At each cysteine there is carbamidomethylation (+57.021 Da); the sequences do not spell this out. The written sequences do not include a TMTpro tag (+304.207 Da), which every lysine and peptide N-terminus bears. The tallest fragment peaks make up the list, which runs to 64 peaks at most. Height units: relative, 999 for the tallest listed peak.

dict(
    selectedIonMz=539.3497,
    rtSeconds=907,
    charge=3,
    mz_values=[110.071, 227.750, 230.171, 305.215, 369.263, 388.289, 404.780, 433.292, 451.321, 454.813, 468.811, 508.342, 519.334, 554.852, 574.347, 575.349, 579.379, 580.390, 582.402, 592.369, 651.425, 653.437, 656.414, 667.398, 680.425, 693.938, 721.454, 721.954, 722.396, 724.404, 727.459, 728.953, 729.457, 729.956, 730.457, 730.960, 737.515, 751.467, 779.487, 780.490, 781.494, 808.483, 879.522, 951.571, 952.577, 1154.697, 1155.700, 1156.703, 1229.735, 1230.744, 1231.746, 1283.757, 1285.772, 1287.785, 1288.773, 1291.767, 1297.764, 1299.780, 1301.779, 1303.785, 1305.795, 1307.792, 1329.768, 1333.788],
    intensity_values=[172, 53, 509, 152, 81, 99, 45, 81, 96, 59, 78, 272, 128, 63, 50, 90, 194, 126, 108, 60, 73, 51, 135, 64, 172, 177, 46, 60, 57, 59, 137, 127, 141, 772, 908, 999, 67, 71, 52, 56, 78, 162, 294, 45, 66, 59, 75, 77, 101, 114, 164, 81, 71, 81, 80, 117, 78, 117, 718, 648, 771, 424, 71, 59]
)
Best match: KAGATAGK
ID confidence: 0.99
Competing matches: nothing close
Mods: only the fixed ones | Calculated mass: 1615.0239 Da | Precursor error: +2.1 ppm | Protein: Histone H1.3 (H1-3, P16402) | Protein positions: 26-33 | Measured neutral mass: 1615.027 Da
Fragment ions: cleaved tag 305.215 | b1 2+ 369.263 | b2 2+ 404.780 | b3 2+ 433.292 | y1 451.321 | b4 2+ 468.811 | y2 508.342 | b5 2+ 519.334 | b6 2+ 554.852 | y3 579.379 | y4 680.425 | b1 737.515 | y5 751.467 | y6 808.483 | y7 879.522

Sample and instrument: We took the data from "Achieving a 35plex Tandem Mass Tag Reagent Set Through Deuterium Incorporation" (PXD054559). The analysed material came from Homo sapiens. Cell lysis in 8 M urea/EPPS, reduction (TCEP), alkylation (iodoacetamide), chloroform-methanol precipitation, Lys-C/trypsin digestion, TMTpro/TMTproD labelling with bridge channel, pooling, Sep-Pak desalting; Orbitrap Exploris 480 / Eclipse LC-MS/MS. Experimental condition: material: cells. Digested with trypsin. Peptides were fragmented with HCD.